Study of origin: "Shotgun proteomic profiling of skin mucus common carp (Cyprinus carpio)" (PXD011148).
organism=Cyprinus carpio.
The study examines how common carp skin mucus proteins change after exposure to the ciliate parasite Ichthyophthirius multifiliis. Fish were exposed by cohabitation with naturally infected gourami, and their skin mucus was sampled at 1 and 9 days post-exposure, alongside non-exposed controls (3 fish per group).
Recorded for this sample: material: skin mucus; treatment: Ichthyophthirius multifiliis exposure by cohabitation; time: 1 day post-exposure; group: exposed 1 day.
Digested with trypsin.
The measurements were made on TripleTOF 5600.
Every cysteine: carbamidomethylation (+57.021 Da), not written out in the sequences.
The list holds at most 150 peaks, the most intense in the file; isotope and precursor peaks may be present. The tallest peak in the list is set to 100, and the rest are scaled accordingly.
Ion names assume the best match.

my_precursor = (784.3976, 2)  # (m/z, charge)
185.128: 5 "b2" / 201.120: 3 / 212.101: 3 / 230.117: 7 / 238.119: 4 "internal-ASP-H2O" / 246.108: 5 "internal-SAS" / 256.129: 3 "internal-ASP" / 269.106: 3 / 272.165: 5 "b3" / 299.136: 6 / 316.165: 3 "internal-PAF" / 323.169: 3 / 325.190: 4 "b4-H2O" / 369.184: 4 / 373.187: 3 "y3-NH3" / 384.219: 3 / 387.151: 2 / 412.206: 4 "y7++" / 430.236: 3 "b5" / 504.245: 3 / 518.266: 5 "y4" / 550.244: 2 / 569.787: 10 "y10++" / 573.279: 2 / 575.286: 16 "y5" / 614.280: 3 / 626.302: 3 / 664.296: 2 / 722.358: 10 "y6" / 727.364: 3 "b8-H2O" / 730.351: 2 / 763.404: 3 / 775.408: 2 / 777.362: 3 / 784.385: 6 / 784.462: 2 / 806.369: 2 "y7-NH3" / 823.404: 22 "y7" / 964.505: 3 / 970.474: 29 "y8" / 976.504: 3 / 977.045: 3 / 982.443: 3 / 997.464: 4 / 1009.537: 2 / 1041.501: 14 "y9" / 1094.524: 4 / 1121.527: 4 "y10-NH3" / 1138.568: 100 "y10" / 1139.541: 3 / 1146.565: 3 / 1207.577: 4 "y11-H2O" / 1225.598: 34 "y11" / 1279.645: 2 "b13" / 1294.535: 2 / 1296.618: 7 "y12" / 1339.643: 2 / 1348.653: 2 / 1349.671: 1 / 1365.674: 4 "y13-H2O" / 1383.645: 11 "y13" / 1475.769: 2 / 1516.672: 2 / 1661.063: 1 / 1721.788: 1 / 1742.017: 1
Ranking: {"IASASPAFTFGQTNR": 0.99}
Calculated monoisotopic mass: 1566.7791 Da
Precursor error: +1.0 ppm
Matched intensity: 75%
Bond coverage: 11 of 14
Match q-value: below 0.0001
Precursor neutral mass: 1566.781 Da
Residues the ladder does not order: I1-A2, Q12-T13, N14-R15